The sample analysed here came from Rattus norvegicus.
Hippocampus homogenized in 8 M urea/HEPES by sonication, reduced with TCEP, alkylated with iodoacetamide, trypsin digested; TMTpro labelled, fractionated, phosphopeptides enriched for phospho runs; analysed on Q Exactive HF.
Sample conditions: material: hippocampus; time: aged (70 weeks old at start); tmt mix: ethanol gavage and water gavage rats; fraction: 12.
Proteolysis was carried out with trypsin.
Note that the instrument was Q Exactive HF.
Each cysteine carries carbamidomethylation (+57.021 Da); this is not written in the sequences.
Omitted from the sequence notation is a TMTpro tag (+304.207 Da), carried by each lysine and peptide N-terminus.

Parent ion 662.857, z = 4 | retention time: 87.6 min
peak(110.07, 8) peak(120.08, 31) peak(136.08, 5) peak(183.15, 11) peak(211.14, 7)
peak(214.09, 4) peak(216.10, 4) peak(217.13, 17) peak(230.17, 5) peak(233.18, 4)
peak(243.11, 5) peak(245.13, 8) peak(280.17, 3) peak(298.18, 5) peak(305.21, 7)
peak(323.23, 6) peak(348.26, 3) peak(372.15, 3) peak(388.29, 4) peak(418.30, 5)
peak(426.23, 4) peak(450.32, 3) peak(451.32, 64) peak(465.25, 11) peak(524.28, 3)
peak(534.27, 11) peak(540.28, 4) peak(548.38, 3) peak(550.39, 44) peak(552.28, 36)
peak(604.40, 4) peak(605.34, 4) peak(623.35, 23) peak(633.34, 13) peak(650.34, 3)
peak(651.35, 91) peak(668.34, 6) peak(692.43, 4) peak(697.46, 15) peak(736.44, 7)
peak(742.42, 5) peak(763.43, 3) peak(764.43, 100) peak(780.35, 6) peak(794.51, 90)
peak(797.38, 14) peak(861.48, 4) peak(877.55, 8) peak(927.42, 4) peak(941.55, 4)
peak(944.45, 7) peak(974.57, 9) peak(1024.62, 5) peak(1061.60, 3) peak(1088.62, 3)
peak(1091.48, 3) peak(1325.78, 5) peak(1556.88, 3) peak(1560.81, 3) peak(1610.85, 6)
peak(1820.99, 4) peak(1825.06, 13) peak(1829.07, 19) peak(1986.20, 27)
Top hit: CSVLPLSQNQEFM[+15.9949]PFVK
Confidence: very strong, 99%
Monoisotopic mass: 2647.3999 Da | Intensity explained: 79% | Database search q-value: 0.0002 | Source protein: Glycine--tRNA ligase (Gars1, Q5I0G4) | Position in protein: 605-621
Peak labels: b4 = 764.43; b3 = 651.35; y4 = 794.51; y1 = 451.32; y2 = 550.39; b2 = 552.28; immonium F = 120.08; a3 = 623.35; PF-CO internal = 217.13; y3 = 697.46; b3-H2O = 633.34; b2-H2O = 534.27; b1 = 465.25; LP-CO internal = 183.15; b6 = 974.57; y5-CH4SO = 877.55; PF internal = 245.13; LP internal = 211.14; intact tag = 305.21; a4 = 736.44; PLSQNQ internal = 668.34; y11-CH4SO = 1610.85; PLS internal = 298.18; QN internal = 243.11; y6-CH4SO = 1024.62; y5 = 941.55; PLSQ internal = 426.23; y13-CH4SO = 1820.99; PLSQN internal = 540.28; b5 = 861.48; SQ internal = 216.10; NQE internal = 372.15; y6 = 1088.62; b11 = 1560.81; PLS-H2O internal = 280.17; b7 = 1061.60; a2 = 524.28